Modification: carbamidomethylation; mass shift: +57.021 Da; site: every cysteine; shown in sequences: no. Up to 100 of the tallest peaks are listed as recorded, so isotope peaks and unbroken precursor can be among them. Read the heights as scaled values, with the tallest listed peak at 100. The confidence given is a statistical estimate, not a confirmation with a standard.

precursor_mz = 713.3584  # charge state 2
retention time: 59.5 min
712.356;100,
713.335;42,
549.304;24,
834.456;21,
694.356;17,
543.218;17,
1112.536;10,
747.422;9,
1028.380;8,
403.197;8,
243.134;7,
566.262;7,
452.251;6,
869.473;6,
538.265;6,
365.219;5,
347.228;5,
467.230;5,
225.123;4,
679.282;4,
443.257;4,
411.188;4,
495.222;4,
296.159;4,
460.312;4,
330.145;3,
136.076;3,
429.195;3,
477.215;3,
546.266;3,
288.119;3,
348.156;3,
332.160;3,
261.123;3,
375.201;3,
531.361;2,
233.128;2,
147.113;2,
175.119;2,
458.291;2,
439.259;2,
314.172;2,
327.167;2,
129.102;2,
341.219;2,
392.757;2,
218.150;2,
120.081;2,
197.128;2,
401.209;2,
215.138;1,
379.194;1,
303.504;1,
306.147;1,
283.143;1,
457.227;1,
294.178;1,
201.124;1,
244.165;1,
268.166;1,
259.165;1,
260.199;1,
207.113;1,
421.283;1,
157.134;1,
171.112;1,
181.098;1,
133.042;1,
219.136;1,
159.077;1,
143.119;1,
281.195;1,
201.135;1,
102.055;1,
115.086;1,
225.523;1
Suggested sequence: (+27.99)-LTADYSSEALSIK
Conf.: 0.90
Molecular formula: C62H100N14O24; Calculated mass: 1424.7035 Da; Intensity explained: 22%; Bonds covered: 9 of 12; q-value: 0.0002; Protein: Uncharacterized protein (CHLRE_01g013700v5, A8HPF4); Location: 113-125; Taxon: Chlamydomonas reinhardtii; Observed mass: 1424.702 Da; Residues whose order the peaks leave open: L1-T2, S7-A9
Ion assignments:
imm(E) 102.055
y(1)-H2O 129.102
imm(Y) 136.076
y(1) 147.113
a(2) 215.138
b(2)-H2O 225.123
b(2) 243.134
y(2) 260.199
internal TAD 288.119
b(3)-H2O 296.159
b(3) 314.172
y(3) 347.228
b(4)-H2O 411.188
b(4) 429.195
y(4) 460.312
b(6) 679.282
y(7) 747.422
y(8) 834.456
y(10) 1112.536

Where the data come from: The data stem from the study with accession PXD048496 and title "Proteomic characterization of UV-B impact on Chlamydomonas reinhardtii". The biological material was derived from Chlamydomonas reinhardtii. The sample: material: cells, membrane-enriched pellet; treatment: UV-B; time: 16 h; medium: High Salt Medium. Cleavage enzyme: trypsin. What were the spectra measured on? Q Exactive HF.